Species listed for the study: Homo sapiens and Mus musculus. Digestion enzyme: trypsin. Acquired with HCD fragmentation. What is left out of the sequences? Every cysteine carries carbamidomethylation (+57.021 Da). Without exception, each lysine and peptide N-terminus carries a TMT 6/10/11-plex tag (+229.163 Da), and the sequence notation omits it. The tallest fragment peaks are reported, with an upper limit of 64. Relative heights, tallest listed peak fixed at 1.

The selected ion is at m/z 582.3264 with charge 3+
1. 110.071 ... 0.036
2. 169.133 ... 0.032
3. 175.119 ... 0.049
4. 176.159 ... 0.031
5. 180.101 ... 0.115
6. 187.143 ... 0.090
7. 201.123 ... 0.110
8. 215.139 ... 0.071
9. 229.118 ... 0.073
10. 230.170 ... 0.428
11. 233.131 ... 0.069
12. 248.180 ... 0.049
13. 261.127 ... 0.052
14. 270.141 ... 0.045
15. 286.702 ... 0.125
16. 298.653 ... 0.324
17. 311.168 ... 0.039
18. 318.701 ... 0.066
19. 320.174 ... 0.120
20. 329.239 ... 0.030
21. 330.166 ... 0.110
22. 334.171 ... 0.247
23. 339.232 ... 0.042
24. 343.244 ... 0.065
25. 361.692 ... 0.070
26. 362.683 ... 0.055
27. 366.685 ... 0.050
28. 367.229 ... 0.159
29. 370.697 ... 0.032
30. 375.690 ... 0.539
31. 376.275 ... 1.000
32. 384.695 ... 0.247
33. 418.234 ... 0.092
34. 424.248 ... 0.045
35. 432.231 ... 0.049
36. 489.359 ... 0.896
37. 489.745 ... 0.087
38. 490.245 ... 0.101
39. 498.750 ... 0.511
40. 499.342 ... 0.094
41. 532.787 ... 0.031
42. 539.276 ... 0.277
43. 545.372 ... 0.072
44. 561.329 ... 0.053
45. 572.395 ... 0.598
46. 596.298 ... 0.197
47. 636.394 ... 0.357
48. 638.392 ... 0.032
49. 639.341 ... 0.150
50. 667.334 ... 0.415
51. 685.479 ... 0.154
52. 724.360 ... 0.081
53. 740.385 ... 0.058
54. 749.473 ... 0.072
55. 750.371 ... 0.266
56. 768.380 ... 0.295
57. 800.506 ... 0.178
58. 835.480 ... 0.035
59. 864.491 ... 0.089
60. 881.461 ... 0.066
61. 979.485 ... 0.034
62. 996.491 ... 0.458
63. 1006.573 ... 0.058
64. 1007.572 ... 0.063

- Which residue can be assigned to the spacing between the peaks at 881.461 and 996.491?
  Gap of 115.030 observed, consistent with residue mass 115.027 for aspartate (D).

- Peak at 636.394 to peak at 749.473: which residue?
  Peak-to-peak difference 113.079; matches leucine or isoleucine (L/I), residue mass 113.084.

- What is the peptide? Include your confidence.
  HGDGATLDIM(ox)LK (prob. 0.99)

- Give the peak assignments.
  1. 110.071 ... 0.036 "imm H"
2. 169.133 ... 0.032 "none"
3. 175.119 ... 0.049 "none"
4. 176.159 ... 0.031 "none"
5. 180.101 ... 0.115 "none"
6. 187.143 ... 0.090 "internal-TL-CO"
7. 201.123 ... 0.110 "internal-LD-CO"
8. 215.139 ... 0.071 "internal-TL"
9. 229.118 ... 0.073 "internal-LD"
10. 230.170 ... 0.428 "cleaved tag"
11. 233.131 ... 0.069 "internal-IM(ox)-CO"
12. 248.180 ... 0.049 "none"
13. 261.127 ... 0.052 "internal-IM(ox)"
14. 270.141 ... 0.045 "b3++"
15. 286.702 ... 0.125 "y3-CH4SO++"
16. 298.653 ... 0.324 "b4++"
17. 311.168 ... 0.039 "none"
18. 318.701 ... 0.066 "y3++"
19. 320.174 ... 0.120 "none"
20. 329.239 ... 0.030 "none"
21. 330.166 ... 0.110 "internal-TLD"
22. 334.171 ... 0.247 "b5++"
23. 339.232 ... 0.042 "a1"
24. 343.244 ... 0.065 "none"
25. 361.692 ... 0.070 "none"
26. 362.683 ... 0.055 "none"
27. 366.685 ... 0.050 "none"
28. 367.229 ... 0.159 "b1"
29. 370.697 ... 0.032 "none"
30. 375.690 ... 0.539 "b6-H2O++"
31. 376.275 ... 1.000 "y1"
32. 384.695 ... 0.247 "b6++"
33. 418.234 ... 0.092 "none"
34. 424.248 ... 0.045 "b2"
35. 432.231 ... 0.049 "b7-H2O++"
36. 489.359 ... 0.896 "y2"
37. 489.745 ... 0.087 "b8-H2O++"
38. 490.245 ... 0.101 "b8-H2O++ iso1"
39. 498.750 ... 0.511 "b8++"
40. 499.342 ... 0.094 "none"
41. 532.787 ... 0.031 "none"
42. 539.276 ... 0.277 "b3"
43. 545.372 ... 0.072 "none"
44. 561.329 ... 0.053 "none"
45. 572.395 ... 0.598 "y3-CH4SO"
46. 596.298 ... 0.197 "b4"
47. 636.394 ... 0.357 "y3"
48. 638.392 ... 0.032 "none"
49. 639.341 ... 0.150 "a5"
50. 667.334 ... 0.415 "b5"
51. 685.479 ... 0.154 "y4-CH4SO"
52. 724.360 ... 0.081 "none"
53. 740.385 ... 0.058 "a6"
54. 749.473 ... 0.072 "y4"
55. 750.371 ... 0.266 "b6-H2O"
56. 768.380 ... 0.295 "b6"
57. 800.506 ... 0.178 "y5-CH4SO"
58. 835.480 ... 0.035 "none"
59. 864.491 ... 0.089 "none"
60. 881.461 ... 0.066 "b7"
61. 979.485 ... 0.034 "none"
62. 996.491 ... 0.458 "b8"
63. 1006.573 ... 0.058 "none"
64. 1007.572 ... 0.063 "none"

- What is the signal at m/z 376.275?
  Ion y1 is the peak at m/z 376.275: the last residue (K), charge 1+.

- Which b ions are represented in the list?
  b1, b2, b3, b4, b5, b6, b7 and b8.